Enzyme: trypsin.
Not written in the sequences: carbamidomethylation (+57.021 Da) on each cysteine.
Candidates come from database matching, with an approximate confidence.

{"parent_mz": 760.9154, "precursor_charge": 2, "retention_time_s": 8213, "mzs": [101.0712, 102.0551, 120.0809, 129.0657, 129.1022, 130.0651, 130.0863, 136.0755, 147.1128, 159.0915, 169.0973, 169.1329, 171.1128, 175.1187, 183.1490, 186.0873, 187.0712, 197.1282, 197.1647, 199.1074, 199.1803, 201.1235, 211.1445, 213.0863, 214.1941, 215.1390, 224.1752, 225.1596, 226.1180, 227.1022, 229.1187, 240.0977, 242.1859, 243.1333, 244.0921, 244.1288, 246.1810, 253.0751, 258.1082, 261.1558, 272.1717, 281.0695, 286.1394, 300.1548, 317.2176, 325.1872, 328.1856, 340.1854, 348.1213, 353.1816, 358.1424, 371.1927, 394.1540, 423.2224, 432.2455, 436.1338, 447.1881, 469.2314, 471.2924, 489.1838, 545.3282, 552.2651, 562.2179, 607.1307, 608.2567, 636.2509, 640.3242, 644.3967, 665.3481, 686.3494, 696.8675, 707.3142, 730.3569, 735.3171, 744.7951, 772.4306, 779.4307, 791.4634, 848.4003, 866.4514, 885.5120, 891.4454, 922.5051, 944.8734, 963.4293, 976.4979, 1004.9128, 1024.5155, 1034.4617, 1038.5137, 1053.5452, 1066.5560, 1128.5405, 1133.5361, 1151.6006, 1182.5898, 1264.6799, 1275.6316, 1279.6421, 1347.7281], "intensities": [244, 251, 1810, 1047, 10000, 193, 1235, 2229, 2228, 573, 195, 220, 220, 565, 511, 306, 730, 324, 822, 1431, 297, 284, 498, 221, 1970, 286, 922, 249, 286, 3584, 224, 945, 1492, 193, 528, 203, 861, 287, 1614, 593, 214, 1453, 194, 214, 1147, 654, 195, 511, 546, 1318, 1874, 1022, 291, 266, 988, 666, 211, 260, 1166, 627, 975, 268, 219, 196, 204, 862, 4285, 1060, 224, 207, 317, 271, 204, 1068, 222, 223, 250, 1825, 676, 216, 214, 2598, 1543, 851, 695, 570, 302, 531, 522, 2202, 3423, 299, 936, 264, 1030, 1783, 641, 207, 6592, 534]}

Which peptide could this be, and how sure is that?
KLPEMMFVIDAVK - secure, 99%

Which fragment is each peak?
* 102.0551 = imm E
* 120.0809 = imm F
* 129.1022 = y1-H2O
* 130.0863 = y1-NH3
* 147.1128 = y1
* 214.1941 = a2
* 224.1752 = b2-H2O
* 225.1596 = b2-NH3
* 242.1859 = b2
* 246.1810 = y2
* 286.1394 = int. DAV
* 300.1548 = int. IDA
* 317.2176 = y3
* 328.1856 = int. VID
* 340.1854 = int. LPE
* 358.1424 = int. PEM
* 432.2455 = y4
* 489.1838 = int. PEMM
* 545.3282 = y5
* 636.2509 = int. PEMMF
* 640.3242 = y11^2+
* 644.3967 = y6
* 696.8675 = y12^2+
* 730.3569 = b6
* 735.3171 = int. PEMMFV
* 791.4634 = y7
* 922.5051 = y8
* 976.4979 = b8
* 1053.5452 = y9
* 1182.5898 = y10
* 1279.6421 = y11